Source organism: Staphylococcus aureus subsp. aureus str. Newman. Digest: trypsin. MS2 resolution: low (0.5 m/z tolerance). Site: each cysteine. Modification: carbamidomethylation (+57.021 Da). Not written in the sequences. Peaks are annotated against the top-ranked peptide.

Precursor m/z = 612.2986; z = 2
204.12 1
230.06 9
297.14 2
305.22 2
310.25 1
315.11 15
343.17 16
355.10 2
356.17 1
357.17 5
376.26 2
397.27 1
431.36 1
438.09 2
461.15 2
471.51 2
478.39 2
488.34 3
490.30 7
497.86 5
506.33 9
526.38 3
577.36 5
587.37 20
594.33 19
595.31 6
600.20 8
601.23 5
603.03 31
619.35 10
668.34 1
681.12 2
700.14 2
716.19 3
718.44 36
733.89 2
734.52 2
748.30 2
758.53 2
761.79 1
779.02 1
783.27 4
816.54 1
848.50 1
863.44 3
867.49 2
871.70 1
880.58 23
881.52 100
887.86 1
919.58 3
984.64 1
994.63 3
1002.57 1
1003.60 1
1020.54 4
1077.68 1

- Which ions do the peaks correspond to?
  y8	881.52
y7	718.44
precursor-H2O^2	603.03
b6-H2O	587.37
b4	343.17
a4	315.11
y6	619.35
b5	506.33
b3	230.06
y5	490.30
a6	577.36
y9^2	497.86
b10	1020.54
b9	919.58
b5-H2O	488.34
y9	994.63
y8-H2O	863.44
y10^2	526.38
a5	478.39
y4	376.26
y3	305.22

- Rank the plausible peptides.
  1. DGGIYVENATGK | 99%

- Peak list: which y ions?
  y3, y4, y5, y6, y7, y8, y9 and y10.

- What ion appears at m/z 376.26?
  It is y4 at m/z 376.26: the last 4 residues (ATGK), charge 1+.

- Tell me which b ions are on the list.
  b3, b4, b5, b9 and b10.